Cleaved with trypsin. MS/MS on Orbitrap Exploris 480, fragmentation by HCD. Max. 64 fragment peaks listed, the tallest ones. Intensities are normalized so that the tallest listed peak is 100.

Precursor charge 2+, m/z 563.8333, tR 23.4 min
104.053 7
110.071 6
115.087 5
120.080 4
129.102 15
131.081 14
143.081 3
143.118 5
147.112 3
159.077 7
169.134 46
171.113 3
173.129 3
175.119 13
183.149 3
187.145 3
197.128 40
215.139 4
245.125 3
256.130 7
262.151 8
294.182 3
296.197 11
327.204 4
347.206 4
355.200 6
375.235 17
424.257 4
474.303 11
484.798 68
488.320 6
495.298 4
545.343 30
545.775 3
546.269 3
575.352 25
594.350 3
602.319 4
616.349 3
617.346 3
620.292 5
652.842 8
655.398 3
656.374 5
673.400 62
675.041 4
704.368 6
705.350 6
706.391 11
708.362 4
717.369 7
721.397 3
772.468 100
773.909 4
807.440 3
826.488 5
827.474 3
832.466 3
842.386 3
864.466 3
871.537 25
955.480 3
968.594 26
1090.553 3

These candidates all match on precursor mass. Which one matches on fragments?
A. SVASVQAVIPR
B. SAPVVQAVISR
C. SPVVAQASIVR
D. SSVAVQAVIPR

The answer is B, SAPVVQAVISR.

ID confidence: confident, 99%
Fragment annotation: 772.468 (y7); 484.798 (y9++); 673.400 (y6); 169.134 (internal PV-CO); 197.128 (internal PV); 545.343 (y5); 968.594 (y9); 871.537 (y8); 375.235 (y3); 131.081 (a2); 175.119 (y1); 474.303 (y4); 296.197 (internal PVV); 262.151 (y2); 256.130 (b3); 159.077 (b2); 355.200 (b4); 656.374 (y6-NH3); 143.118 (internal AV-CO); 424.257 (internal PVVQ); 327.204 (a4); 171.113 (internal AV); 245.125 (y2-NH3)
Likely also present: KLHEGGVCGTMSLISR [z=3] - 488.320 (y4); 575.352 (y5); 706.391 (y6); 721.397 (b7); 807.440 (y7); 864.466 (y8)